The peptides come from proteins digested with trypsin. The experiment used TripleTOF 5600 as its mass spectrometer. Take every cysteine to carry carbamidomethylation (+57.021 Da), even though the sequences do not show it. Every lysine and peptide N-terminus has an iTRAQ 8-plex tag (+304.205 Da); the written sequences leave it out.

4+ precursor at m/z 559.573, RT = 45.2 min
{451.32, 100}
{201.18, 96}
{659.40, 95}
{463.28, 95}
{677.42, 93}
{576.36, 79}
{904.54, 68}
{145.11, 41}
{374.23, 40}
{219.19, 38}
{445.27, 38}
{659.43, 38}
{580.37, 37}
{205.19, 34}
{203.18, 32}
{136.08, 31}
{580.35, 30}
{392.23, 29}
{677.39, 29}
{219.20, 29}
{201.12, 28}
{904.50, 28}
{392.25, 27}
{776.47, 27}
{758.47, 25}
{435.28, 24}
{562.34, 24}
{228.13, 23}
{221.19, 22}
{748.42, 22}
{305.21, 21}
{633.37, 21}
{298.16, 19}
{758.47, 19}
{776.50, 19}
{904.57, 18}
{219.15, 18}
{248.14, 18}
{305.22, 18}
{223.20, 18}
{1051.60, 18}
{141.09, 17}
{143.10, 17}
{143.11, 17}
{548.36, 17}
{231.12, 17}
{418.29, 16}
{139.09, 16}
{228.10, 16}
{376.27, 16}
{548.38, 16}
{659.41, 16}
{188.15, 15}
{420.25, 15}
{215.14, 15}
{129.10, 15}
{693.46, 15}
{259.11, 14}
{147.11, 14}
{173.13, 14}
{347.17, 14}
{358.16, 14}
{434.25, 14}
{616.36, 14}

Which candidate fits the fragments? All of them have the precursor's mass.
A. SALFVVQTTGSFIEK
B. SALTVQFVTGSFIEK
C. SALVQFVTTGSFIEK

The answer is B. Looking at matched b and y ions, we get 6 for A, 9 for B and 6 for C.

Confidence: confident
Peak labels: {"451.32": "y1", "463.28": "b2", "677.42": "b4", "576.36": "b3", "904.54": "b6", "445.27": "b2-H2O", "580.37": "y2", "392.25": "b1", "758.47": "b5-H2O", "435.28": "a2", "562.34": "y2-H2O", "1051.60": "b7", "548.38": "a3", "659.41": "b4-H2O", "693.46": "y3"}